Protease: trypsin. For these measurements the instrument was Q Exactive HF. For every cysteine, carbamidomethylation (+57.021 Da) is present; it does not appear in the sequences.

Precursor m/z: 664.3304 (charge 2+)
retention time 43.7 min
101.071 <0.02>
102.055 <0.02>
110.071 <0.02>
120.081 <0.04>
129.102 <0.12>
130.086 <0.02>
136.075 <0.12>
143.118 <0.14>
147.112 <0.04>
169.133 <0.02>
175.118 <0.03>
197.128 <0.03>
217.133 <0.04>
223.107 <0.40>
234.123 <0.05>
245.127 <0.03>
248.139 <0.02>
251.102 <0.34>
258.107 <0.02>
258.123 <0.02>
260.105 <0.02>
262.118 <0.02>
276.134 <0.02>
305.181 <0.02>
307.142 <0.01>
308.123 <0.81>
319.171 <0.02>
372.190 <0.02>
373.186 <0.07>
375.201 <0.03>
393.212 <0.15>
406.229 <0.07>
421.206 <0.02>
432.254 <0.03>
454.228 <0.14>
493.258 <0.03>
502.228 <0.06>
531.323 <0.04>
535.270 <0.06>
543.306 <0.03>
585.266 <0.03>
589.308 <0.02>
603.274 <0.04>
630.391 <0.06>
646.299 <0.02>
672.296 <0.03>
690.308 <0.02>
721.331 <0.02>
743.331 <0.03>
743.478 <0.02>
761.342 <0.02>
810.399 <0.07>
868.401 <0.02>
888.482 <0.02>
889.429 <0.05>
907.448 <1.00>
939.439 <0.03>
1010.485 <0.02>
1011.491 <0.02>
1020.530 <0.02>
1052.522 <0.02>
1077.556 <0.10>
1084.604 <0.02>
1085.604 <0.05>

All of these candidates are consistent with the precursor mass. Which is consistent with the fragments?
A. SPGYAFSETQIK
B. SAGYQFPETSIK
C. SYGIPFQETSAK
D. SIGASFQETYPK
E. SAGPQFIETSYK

The answer is C, SYGIPFQETSAK. Matched b and y ion counts: 1 for A, 1 for B, 12 for C, 1 for D and 1 for E.

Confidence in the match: 99%
Explained peaks: imm. Q at 101.071, imm. E at 102.055, imm. F at 120.081, y_1-H2O at 129.102, y_1-NH3 at 130.086, imm. Y at 136.075, y_1 at 147.112, PF-CO internal at 217.133, a_2 at 223.107, PF internal at 245.127, FQ-CO internal at 248.139, b_2 at 251.102, QE internal at 258.107, FQ internal at 276.134, y_3 at 305.181, b_3 at 308.123, PFQ internal at 373.186, a_4 at 393.212, y_4 at 406.229, b_4 at 421.206, y_8^2 at 454.228, PFQE internal at 502.228, y_5 at 535.270, PFQET internal at 603.274, y_6-NH3 at 646.299, PFQETS internal at 690.308, y_7 at 810.399, y_8 at 907.448, y_9 at 1020.530, y_10 at 1077.556